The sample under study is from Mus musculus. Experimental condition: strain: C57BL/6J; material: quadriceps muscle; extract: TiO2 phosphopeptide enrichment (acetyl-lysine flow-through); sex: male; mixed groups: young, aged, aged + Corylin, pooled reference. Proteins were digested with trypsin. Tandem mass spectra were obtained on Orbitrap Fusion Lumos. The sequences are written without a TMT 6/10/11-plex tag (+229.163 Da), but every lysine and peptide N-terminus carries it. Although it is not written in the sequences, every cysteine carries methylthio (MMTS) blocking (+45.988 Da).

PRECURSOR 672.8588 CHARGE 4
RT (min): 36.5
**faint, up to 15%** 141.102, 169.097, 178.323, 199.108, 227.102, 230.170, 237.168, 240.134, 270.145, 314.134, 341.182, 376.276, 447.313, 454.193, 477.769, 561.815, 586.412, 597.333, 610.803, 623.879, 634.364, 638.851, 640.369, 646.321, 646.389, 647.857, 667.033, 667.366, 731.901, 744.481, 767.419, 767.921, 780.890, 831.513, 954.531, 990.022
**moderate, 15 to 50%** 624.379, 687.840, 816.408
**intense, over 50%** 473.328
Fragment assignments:
141.102 → internal PA-CO
169.097 → internal PA
199.108 → internal TP
227.102 → internal PE
230.170 → whole tag
237.168 → y2++
240.134 → internal PAA
270.145 → internal ATP
314.134 → internal PES
341.182 → internal PAAT
376.276 → y1
473.328 → y2
477.769 → b9-H3PO4++
561.815 → b11-H3PO4++
586.412 → y3
597.333 → b12-H3PO4++
610.803 → b11++
646.321 → b12++
647.857 → b13-H3PO4++
687.840 → b13-H2O++
731.901 → b15-H3PO4++
744.481 → y5
767.419 → b16-H3PO4++
767.921 → b16-H3PO4++ M+1
780.890 → b15++
816.408 → b16++
831.513 → y6
954.531 → b9-H3PO4
Best candidate: RAASAAGAS[+79.9663]PAATPAAPESGTIPK 85%
Mods: phosphorylation on S9
Chemical formula: C107[13C]8H193N30[15N]2O39P
Theoretical neutral mass: 2687.4049 Da
Precursor mass error: +0.4 ppm
Intensity explained: 76%
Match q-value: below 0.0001
Organism: Mus musculus
Measured neutral mass: 2687.406 Da
Residues whose order the peaks leave open: R1-A11, T13-A15, P17-E18, G20-T21